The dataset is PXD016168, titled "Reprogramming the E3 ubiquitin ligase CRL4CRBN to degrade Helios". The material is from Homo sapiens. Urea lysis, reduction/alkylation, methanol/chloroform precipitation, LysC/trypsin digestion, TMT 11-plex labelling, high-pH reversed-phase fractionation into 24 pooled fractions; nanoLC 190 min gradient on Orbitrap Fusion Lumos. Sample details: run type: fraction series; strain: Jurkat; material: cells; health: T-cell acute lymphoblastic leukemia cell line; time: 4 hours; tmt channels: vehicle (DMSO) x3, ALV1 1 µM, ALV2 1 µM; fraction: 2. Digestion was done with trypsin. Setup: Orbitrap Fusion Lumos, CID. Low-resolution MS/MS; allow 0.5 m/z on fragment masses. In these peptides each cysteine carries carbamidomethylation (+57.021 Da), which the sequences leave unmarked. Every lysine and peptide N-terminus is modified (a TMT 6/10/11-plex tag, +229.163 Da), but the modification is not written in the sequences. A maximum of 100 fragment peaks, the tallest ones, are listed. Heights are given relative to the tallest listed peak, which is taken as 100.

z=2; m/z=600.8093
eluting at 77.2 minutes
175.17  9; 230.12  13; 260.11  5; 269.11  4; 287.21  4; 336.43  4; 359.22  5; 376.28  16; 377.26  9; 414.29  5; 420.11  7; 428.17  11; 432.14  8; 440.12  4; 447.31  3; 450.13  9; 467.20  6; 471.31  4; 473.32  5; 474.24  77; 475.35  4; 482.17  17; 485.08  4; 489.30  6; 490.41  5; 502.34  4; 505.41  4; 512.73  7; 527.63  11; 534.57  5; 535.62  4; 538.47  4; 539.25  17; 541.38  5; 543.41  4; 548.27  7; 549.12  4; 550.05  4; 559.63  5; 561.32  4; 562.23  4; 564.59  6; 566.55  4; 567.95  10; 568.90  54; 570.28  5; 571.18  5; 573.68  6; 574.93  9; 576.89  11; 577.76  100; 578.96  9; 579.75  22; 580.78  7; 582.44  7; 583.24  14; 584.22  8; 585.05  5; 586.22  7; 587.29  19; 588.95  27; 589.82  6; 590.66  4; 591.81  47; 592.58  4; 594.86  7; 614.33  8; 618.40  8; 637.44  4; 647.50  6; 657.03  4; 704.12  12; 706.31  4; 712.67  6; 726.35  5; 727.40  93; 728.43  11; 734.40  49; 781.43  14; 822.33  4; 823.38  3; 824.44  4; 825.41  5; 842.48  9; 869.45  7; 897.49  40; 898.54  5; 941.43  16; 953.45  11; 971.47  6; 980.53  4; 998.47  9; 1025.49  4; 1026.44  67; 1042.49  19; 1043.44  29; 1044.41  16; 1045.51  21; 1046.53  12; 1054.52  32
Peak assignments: 175.17 y1 | 467.20 y3 | 614.33 y4 | 727.40 y5 | 842.48 y6 | 359.22 b1 | 474.24 b2 | 587.29 b3 | 734.40 b4 | 897.49 b5 | 1026.44 b6 | 287.21 y2-NH3 | 450.13 y3-NH3 | 824.44 y6-H2O | 825.41 y6-NH3 | 869.45 a5 | 998.47 a6 | 591.81 precursor-H2O^2+ | 475.35 b2 isotope | 728.43 y5 isotope | 898.54 b5 isotope
Leading candidate: T[+27.9949]DLFYER (0.90)
Modifications: formylation on T1; Molecular formula: C52[13C]4H82N11[15N]O17; Calculated monoisotopic mass: 1199.6025 Da; Precursor error: +1.3 ppm; Bond coverage: 6 of 6; From protein: PHD finger-like domain-containing protein 5A (PHF5A, Q7RTV0); Position in protein: 96-102; Neutral mass: 1199.604 Da